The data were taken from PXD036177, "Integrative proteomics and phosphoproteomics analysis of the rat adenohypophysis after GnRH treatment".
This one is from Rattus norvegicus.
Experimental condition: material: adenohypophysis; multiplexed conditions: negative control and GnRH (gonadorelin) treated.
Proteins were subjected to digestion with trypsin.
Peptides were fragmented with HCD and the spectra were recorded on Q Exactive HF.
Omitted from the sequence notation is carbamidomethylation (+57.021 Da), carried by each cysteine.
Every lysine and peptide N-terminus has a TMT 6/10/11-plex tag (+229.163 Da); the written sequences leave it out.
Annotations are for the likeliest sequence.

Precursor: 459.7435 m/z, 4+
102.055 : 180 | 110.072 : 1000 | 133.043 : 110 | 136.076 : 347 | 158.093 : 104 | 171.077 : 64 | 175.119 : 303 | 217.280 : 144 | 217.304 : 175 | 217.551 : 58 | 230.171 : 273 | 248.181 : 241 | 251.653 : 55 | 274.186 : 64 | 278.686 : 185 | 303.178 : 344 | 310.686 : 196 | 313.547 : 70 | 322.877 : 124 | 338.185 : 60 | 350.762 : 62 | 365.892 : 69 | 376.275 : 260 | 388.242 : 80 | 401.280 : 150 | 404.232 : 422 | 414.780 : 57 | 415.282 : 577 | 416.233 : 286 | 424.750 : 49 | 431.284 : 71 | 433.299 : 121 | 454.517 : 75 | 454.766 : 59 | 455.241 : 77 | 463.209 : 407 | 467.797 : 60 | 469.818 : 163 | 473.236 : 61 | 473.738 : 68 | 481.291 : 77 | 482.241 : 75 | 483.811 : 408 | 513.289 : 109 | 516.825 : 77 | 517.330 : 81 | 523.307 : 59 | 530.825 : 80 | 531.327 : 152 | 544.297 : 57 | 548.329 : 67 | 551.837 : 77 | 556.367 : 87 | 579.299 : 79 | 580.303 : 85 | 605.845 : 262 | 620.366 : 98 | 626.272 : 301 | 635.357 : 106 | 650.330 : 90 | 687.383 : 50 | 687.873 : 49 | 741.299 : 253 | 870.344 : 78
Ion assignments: 175.119 (y1 +R), 303.178 (y3 +GA), 463.209 (y4 +C), 626.272 (y5 +Y), 741.299 (y6 +D), 870.344 (y7 +E), 350.762 (b2 2+ +LK), 415.282 (b3 2+ +E), 483.811 (b4 2+ +H), 322.877 (b4 3+), 548.329 (b5 2+ +E), 365.892 (b5 3+), 605.845 (b6 2+ +D), 404.232 (b6 3+), 687.383 (b7 2+ +Y), 158.093 (y1-NH3), 455.241 (prec-H2O 4+), 102.055 (Imm-E), 110.072 (Imm-H), 133.043 (Imm-C(cam)), 136.076 (Imm-Y), 230.171 (cleaved tag)
Call: LKEHEDYCGAR - 0.99
Elemental formula: C73[13C]8H128N20[15N]2O24S
Calculated mass: 1834.9402 Da
Intensity explained: 57%
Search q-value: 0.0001